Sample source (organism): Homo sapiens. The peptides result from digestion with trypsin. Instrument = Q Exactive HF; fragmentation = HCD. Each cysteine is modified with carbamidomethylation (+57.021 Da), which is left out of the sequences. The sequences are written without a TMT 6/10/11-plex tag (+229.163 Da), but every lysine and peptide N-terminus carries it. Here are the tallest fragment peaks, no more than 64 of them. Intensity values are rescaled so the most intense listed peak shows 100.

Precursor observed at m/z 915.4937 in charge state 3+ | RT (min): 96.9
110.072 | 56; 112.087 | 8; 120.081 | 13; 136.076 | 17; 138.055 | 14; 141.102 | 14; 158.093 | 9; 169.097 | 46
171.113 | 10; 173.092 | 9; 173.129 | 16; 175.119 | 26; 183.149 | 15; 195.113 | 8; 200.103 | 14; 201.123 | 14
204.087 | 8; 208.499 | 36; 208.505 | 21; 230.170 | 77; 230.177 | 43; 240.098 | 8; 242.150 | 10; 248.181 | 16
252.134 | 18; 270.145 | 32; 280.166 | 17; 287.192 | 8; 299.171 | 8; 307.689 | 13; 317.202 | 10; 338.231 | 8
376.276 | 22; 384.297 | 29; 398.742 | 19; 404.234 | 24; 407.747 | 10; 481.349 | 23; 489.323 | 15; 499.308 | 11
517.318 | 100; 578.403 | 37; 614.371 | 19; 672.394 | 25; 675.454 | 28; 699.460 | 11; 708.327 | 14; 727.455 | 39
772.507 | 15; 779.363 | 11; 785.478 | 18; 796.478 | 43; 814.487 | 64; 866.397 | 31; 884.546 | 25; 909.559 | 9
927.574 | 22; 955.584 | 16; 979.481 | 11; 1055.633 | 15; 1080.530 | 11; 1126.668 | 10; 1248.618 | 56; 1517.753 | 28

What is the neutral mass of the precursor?
Evaluating 3 × (m/z − 1.00728) gives 2743.459 Da.

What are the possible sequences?
- SSLPISLQATPATPATLSASSSAGGSR, 0.99

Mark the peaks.
112.087 [imm(R-NH3)]; 141.102 [PA-CO internal]; 158.093 [y1-NH3]; 169.097 [PA internal]; 173.092 [AT internal]; 173.129 [SL-CO internal]; 175.119 [y1]; 200.103 [QA internal]; 201.123 [SL internal]; 230.170 [cleaved tag]; 242.150 [LQ internal]; 252.134 [ATP-H2O internal]; 270.145 [ATP internal]; 317.202 [b1]; 404.234 [b2]; 489.323 [a3]; 499.308 [b3-H2O]; 517.318 [b3]; 614.371 [b4]; 699.460 [a5]; 708.327 [y8]; 727.455 [b5]; 779.363 [y9]; 796.478 [b6-H2O]; 814.487 [b6]; 866.397 [y10]; 909.559 [b7-H2O]; 927.574 [b7]; 979.481 [y11]; 1055.633 [b8]; 1080.530 [y12]; 1126.668 [b9]; 1248.618 [y14]; 1517.753 [y17]

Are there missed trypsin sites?
It has none.

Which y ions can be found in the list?
y1, y8, y9, y10, y11, y12, y14 and y17.